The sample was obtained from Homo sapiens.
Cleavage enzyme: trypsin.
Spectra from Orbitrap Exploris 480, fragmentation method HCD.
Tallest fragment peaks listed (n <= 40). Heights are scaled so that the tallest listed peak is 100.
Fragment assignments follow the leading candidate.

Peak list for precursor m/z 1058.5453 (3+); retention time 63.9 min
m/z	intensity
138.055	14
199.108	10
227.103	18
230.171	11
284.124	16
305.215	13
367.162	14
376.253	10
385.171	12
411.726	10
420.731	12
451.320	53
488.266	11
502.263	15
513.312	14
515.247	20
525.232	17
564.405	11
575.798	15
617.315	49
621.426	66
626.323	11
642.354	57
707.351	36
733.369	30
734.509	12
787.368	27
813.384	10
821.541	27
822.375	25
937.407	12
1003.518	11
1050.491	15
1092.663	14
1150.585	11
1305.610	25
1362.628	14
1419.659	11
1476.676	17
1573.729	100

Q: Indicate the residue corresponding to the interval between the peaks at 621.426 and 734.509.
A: Gap: 113.083 | Match: leucine or isoleucine (L/I) | Residue mass: 113.084

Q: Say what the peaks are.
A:
199.108 internal PT
227.103 internal EP
305.215 whole tag
376.253 b1
411.726 b5-H2O++
420.731 b5++
451.320 y1
502.263 b6++
513.312 b2
564.405 y2
575.798 b7++
617.315 b8-H2O++
621.426 y3
626.323 b8++
642.354 b3
733.369 b10++
734.509 y4
813.384 b11++
821.541 y5
1003.518 b6
1092.663 y8
1150.585 b7
1305.610 b22++

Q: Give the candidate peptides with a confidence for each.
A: [TMTpro]-AHEPTYFTVDC[Carbamidomethyl]AEAGQGDVSIGIK[TMTpro] (prob. 0.99)

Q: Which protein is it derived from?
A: Filamin-A (FLNA, P21333), residues 786 to 809.

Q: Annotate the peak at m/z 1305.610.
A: You are looking at b22++ at m/z 1305.610, which corresponds to the first 22 residues (AHEPTYFTVDCAEAGQGDVSIG), charge 2+.

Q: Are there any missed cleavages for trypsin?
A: It has none.